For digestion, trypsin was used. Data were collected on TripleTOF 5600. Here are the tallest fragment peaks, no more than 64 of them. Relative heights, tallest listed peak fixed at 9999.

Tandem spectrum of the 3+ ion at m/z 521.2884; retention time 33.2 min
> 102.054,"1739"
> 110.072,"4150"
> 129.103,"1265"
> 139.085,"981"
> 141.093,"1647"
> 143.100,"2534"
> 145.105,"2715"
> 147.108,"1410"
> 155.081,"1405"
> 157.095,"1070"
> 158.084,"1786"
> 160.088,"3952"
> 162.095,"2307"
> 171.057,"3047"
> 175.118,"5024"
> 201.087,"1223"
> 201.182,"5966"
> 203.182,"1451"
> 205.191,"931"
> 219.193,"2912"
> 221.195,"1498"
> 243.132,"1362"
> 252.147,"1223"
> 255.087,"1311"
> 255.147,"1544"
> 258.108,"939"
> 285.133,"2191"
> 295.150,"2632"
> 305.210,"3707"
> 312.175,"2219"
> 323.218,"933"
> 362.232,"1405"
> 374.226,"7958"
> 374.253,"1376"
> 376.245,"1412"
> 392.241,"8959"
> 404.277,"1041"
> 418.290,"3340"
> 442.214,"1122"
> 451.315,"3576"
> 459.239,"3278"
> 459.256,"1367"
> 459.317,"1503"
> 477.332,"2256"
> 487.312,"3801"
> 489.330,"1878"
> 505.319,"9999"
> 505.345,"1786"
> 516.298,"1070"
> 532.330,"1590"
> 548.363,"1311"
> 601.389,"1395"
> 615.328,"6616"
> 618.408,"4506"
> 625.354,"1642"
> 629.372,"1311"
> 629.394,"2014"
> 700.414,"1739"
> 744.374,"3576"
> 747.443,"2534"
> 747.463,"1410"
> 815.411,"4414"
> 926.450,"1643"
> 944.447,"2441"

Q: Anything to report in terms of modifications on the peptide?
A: The answer is yes: an iTRAQ 8-plex tag on the N-terminus.

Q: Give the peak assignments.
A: [(175.118, "y1 +R"), (312.175, "y2 +H"), (459.239, "y3 +F"), (615.328, "y5 +GV"), (744.374, "y6 +E"), (815.411, "y7 +A"), (944.447, "y8 +E"), (392.241, "b1 +[iTRAQ8plex]-S"), (505.319, "b2 +I"), (618.408, "b3 +L"), (747.463, "b4 +E"), (295.150, "y2-NH3"), (442.214, "y3-NH3"), (926.450, "y8-H2O"), (487.312, "b2-H2O"), (477.332, "a2"), (129.103, "internal GV-CO"), (157.095, "internal GV"), (201.087, "internal EA"), (243.132, "internal LE"), (258.108, "internal AEG"), (285.133, "internal FH"), (102.054, "imm(E)"), (110.072, "imm(H)"), (305.210, "whole tag")]

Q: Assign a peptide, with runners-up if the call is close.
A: [iTRAQ8plex]-SILEAEGVFHR
Estimated confidence: high
Could also be: none

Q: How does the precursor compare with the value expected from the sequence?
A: -8.5 ppm, based on a calculated m/z of 521.2928.